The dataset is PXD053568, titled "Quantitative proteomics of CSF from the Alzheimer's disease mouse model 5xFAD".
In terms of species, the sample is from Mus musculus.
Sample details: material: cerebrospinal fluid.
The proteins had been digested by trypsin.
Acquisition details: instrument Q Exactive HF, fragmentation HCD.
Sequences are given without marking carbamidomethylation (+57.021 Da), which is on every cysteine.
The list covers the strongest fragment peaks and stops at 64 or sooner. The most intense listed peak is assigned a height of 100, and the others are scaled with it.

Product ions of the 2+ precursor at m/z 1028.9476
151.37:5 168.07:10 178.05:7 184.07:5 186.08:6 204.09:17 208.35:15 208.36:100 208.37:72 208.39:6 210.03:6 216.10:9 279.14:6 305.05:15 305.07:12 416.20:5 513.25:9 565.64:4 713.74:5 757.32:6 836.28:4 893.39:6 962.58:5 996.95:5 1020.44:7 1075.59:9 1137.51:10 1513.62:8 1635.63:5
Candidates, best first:
1. SQTNLTDCPFHDQPHLM[Oxidation]	highly likely, 90%
Elemental formula: C86H129N25O30S2; Calculated monoisotopic mass: 2055.8779 Da; Error: +1.4 ppm; Intensity explained: 19%; Bonds covered: 7 of 16; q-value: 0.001; Protein's organism: Mus musculus; Precursor neutral mass: 2055.881 Da; Termini: one end was not made by the enzyme
Interpreted peaks: y9 (1137.51), y4 (513.25), b2 (216.10), y12 (1513.62), precursor-NH3 2+ (1020.44), y12 2+ (757.32), y7 (893.39), y2 (279.14), y3 (416.20), precursor-CH4SO 2+ (996.95)